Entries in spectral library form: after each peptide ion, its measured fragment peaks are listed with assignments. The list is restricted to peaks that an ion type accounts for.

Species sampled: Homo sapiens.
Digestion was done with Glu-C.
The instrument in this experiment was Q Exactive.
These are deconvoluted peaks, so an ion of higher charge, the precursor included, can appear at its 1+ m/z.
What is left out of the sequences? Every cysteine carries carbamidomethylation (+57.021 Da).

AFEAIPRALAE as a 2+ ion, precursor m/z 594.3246
x: 84.045; rel: 3; annotation: Imm-E-H2O
x: 86.097; rel: 18; annotation: Imm-L/I
x: 102.055; rel: 5; annotation: Imm-E
x: 120.081; rel: 43; annotation: Imm-F
x: 130.050; rel: 3; annotation: y1-H2O
x: 148.060; rel: 13; annotation: y1
x: 157.134; rel: 2; annotation: int. AI-CO
x: 185.128; rel: 3; annotation: int. AI
x: 191.118; rel: 76; annotation: a2
x: 201.087; rel: 12; annotation: y2-H2O
x: 219.098; rel: 8; annotation: y2
x: 219.113; rel: 49; annotation: b2
x: 249.123; rel: 3; annotation: int. FE-CO
x: 254.161; rel: 3; annotation: int. PR
x: 277.118; rel: 6; annotation: int. FE
x: 314.171; rel: 2; annotation: y3-H2O
x: 348.155; rel: 30; annotation: b3
x: 385.208; rel: 2; annotation: y4-H2O
x: 391.197; rel: 2; annotation: a4
x: 419.192; rel: 20; annotation: b4
x: 438.283; rel: 2; annotation: int. AIPR
x: 509.319; rel: 4; annotation: int. PRALA
x: 559.320; rel: 2; annotation: y5
x: 638.361; rel: 2; annotation: y6-H2O
x: 639.345; rel: 2; annotation: y6-NH3
x: 656.372; rel: 100; annotation: y6
x: 769.456; rel: 17; annotation: y7
x: 822.481; rel: 1; annotation: y8-H2O
x: 840.494; rel: 38; annotation: y8
x: 856.467; rel: 1; annotation: b8
x: 1040.587; rel: 2; annotation: b10
Match confidence: 99%